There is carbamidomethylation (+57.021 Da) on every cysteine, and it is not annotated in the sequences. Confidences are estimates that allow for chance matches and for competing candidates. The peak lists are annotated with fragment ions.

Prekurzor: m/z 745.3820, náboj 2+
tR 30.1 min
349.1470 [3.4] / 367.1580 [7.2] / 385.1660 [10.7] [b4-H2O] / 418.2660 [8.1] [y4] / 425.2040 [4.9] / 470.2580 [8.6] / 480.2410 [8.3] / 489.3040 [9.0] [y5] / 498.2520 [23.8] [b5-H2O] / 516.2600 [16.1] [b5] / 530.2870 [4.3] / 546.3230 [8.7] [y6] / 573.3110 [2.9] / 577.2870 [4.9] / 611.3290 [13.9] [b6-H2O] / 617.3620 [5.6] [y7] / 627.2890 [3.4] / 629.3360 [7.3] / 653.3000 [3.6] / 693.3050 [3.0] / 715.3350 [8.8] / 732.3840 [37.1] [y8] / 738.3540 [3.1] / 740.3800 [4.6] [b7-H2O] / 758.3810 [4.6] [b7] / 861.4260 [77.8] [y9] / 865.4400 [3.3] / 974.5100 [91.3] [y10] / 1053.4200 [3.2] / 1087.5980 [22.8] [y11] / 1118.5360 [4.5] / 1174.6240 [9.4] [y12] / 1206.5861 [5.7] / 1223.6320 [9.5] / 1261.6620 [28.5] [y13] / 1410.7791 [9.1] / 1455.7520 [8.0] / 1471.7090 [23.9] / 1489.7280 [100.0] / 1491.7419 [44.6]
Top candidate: EVSSILEDAGATVAK - 0.99
Chemical formula: C63H108N16O25; Theoretical neutral mass: 1488.7672 Da; Mass error: -11.9 ppm; Bonds covered: 10 of 14; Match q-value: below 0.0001; Protein match: BRCT domain-containing protein (PDIGIT_LOCUS12542, A0A9W4UPC1); Species: Periconia digitata; Observed mass: 1488.749 Da; Order taken from the database: E1-V2, T12-K15

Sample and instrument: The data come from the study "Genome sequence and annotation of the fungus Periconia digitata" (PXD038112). Organism: Periconia digitata. Sample conditions: strain: Y3 (CNCM I-4278); material: mycelium. Digestion was done with trypsin. The measurements were made on timsTOF Pro.